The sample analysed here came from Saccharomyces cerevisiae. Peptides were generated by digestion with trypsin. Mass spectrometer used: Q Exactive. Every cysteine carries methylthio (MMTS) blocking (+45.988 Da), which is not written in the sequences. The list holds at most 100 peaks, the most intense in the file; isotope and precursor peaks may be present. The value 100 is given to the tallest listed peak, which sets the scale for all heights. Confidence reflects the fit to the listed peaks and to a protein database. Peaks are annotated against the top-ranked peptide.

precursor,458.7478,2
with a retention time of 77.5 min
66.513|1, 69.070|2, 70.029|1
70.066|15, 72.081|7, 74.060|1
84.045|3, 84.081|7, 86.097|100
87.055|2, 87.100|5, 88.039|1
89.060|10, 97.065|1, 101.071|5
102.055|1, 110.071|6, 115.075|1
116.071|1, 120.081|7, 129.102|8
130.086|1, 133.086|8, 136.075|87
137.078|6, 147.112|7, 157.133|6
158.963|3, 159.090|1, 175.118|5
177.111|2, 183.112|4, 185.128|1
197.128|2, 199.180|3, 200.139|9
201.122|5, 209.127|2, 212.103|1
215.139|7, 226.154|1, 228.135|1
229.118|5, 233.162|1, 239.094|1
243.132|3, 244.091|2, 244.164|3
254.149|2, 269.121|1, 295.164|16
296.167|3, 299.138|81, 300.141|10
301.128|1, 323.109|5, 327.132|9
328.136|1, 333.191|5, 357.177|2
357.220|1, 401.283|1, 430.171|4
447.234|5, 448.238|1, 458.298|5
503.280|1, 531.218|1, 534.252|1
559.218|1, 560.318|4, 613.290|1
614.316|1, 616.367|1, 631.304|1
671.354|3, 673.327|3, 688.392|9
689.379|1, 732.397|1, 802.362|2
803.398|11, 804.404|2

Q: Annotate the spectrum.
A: y1 at 147.112 | y2 at 333.191 | y3 at 447.234 | y4 at 560.318 | y6 at 803.398 | b2 at 229.118 | b3 at 357.177 | y1-H2O at 129.102 | y1-NH3 at 130.086 | y5-NH3 at 671.354 | a2 at 201.122 | immonium Q-NH3 at 84.045 | immonium K-NH3 at 84.081 | immonium L/I at 86.097 | immonium N at 87.055 | immonium D at 88.039 | immonium Q at 101.071 | immonium W at 159.090 | immonium L/I M+1 at 87.100 | y3 M+1 at 448.238 | y6 M+1 at 804.404

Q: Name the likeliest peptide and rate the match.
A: IDQLNWK
Reliability: high

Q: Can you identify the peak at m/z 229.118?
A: Peak m/z 229.118 -> b2: the first 2 residues (ID), charge 1+.

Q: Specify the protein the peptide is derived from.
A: External NADH-ubiquinone oxidoreductase 1, mitochondrial (NDE1, P40215), residues 456 to 462.